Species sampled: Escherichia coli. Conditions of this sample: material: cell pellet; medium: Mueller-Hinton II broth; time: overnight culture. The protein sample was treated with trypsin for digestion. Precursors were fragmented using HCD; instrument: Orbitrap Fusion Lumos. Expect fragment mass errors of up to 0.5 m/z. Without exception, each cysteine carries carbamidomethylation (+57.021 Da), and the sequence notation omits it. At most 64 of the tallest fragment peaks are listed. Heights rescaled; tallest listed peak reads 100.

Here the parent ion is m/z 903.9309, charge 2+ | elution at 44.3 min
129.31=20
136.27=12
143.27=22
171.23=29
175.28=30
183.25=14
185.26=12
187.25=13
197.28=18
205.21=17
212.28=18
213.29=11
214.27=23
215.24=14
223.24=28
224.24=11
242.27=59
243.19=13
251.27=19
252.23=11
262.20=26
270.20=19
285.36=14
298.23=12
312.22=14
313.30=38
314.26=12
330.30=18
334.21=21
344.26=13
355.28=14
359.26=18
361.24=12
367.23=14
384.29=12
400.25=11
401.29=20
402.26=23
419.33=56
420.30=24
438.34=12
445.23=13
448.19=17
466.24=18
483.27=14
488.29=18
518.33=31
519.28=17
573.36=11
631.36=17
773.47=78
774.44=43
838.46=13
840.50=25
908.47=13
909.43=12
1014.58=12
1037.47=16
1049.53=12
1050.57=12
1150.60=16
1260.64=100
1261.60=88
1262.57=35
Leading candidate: VNM(ox)GEPNFEPSAVPFR - 0.99
PTMs: oxidation on M3
Calculated mass: 1805.8407 Da
Explained intensity: 38%
Cleavages seen: 8 of 15
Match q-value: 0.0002
Organism: Escherichia coli
Residues whose order the peaks leave open: V1-N2, G4-E5, P6-N7, F8-E9, P10-A12, P14-F15
Assigned peaks:
129.31=20 ?
136.27=12 ?
143.27=22 ?
171.23=29 ?
175.28=30 y1+
183.25=14 ?
185.26=12 ?
187.25=13 ?
197.28=18 ?
205.21=17 ?
212.28=18 ?
213.29=11 ?
214.27=23 b2+
215.24=14 ?
223.24=28 ?
224.24=11 ?
242.27=59 ?
243.19=13 ?
251.27=19 ?
252.23=11 ?
262.20=26 ?
270.20=19 ?
285.36=14 ?
298.23=12 ?
312.22=14 ?
313.30=38 ?
314.26=12 ?
330.30=18 ?
334.21=21 ?
344.26=13 b3-NH3+
355.28=14 ?
359.26=18 ?
361.24=12 b3+
367.23=14 ?
384.29=12 ?
400.25=11 b4-H2O+
401.29=20 y3-H2O+ or b4-NH3+
402.26=23 y3-NH3+
419.33=56 y3+
420.30=24 ?
438.34=12 ?
445.23=13 ?
448.19=17 ?
466.24=18 ?
483.27=14 ?
488.29=18 ?
518.33=31 y4+
519.28=17 ?
573.36=11 ?
631.36=17 ?
773.47=78 y7+
774.44=43 y7+ iso1
838.46=13 ?
840.50=25 ?
908.47=13 ?
909.43=12 ?
1014.58=12 ?
1037.47=16 ?
1049.53=12 y9+
1050.57=12 ?
1150.60=16 ?
1260.64=100 y11+
1261.60=88 y11+ iso1
1262.57=35 ?